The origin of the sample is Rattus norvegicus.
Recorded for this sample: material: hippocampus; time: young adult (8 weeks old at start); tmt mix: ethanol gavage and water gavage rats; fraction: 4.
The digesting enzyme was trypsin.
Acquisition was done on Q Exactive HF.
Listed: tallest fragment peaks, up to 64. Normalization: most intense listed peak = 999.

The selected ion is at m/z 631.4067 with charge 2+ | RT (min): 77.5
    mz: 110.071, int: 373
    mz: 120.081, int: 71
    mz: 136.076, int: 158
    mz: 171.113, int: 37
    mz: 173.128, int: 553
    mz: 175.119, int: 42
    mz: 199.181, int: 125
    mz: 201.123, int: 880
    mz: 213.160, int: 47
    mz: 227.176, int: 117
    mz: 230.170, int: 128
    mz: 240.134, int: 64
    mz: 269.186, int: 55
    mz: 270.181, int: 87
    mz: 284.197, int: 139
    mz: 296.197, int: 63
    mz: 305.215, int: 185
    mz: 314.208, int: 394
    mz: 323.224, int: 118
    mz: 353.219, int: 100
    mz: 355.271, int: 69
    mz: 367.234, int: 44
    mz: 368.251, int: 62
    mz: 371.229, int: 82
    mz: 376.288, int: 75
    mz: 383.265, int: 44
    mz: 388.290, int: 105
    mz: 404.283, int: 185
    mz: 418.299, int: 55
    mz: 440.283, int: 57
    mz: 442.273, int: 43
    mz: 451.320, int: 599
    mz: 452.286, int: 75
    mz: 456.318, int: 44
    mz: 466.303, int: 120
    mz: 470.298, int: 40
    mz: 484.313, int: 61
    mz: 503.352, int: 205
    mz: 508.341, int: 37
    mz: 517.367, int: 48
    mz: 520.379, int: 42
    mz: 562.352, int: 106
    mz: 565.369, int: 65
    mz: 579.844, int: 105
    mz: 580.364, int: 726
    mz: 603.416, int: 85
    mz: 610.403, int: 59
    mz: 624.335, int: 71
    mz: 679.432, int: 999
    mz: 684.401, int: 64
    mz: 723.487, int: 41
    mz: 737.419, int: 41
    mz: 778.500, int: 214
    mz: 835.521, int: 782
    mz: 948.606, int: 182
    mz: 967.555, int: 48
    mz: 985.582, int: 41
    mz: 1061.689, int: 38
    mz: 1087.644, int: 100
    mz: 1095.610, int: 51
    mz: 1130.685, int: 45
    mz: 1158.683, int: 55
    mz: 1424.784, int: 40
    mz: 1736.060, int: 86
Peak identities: {"451.320": "y(1)+", "580.364": "y(2)+", "679.432": "y(3)+", "778.500": "y(4)+", "835.521": "y(5)+", "948.606": "y(6)+", "1061.689": "y(7)+", "201.123": "b(2)+", "314.208": "b(3)+", "484.313": "b(5)+", "562.352": "y(2)-H2O+", "296.197": "b(3)-H2O+", "466.303": "b(5)-H2O+", "565.369": "b(6)-H2O+", "173.128": "a(2)+", "456.318": "a(5)+", "171.113": "int LG", "199.181": "int LL-CO", "213.160": "int VL", "227.176": "int LL", "270.181": "int LGV", "284.197": "int LLG", "383.265": "int VLLG", "305.215": "tag ion"}
Putative peptide: TVLLGVVEK[TMTpro] (99%)
Modified residues: a TMTpro tag on K9
Molecular formula: C52[13C]7H105N11[15N]2O16
Monoisotopic mass: 1260.7978 Da
Bonds covered: 7 of 8
Precursor neutral mass: 1260.799 Da
Stretches of unproven order: T1-V2